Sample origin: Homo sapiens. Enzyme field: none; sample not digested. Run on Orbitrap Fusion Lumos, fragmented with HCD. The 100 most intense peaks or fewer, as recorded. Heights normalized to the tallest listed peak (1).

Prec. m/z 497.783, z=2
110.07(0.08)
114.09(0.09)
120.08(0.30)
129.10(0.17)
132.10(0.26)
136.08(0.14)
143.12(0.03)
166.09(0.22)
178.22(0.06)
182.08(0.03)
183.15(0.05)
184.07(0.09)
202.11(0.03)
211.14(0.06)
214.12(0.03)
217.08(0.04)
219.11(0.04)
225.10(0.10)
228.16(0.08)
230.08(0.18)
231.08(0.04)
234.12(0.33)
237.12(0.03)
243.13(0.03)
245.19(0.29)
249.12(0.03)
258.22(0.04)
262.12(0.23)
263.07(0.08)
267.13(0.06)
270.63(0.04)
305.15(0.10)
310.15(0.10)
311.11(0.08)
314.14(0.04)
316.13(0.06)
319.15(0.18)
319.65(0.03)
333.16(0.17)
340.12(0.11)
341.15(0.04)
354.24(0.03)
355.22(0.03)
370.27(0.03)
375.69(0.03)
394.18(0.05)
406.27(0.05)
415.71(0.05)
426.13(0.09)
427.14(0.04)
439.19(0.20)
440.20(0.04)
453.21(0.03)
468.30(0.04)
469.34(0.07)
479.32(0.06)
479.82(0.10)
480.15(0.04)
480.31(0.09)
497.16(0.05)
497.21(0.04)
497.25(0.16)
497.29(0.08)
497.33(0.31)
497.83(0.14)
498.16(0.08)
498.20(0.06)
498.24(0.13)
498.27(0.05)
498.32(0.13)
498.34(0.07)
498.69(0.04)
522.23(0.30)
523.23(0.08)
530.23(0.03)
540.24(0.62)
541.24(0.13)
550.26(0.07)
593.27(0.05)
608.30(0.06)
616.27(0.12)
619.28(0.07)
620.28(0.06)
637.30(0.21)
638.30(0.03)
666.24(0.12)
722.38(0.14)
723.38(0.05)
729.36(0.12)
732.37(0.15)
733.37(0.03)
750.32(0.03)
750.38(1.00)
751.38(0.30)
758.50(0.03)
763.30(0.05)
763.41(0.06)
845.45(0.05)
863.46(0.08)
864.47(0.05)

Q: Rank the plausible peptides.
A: SHDVTPIIL
Match confidence: high

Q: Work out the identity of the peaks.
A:
mz,ion
132.10,y1
245.19,y2
225.10,b2
340.12,b3
439.19,b4
540.24,b5
270.63,b5++
637.30,b6
319.15,b6++
750.38,b7
375.69,b7++
863.46,b8
114.09,y1-H2O
522.23,b5-H2O
619.28,b6-H2O
310.15,b6-H2O++
732.37,b7-H2O
845.45,b8-H2O
722.38,a7
183.15,PI-CO internal
211.14,PI internal
453.21,HDVT internal
110.07,imm(H)
319.65,b6++ isotope
440.20,b4 isotope
523.23,b5-H2O isotope
541.24,b5 isotope
620.28,b6-H2O isotope
638.30,b6 isotope
723.38,a7 isotope
733.37,b7-H2O isotope
751.38,b7 isotope
864.47,b8 isotope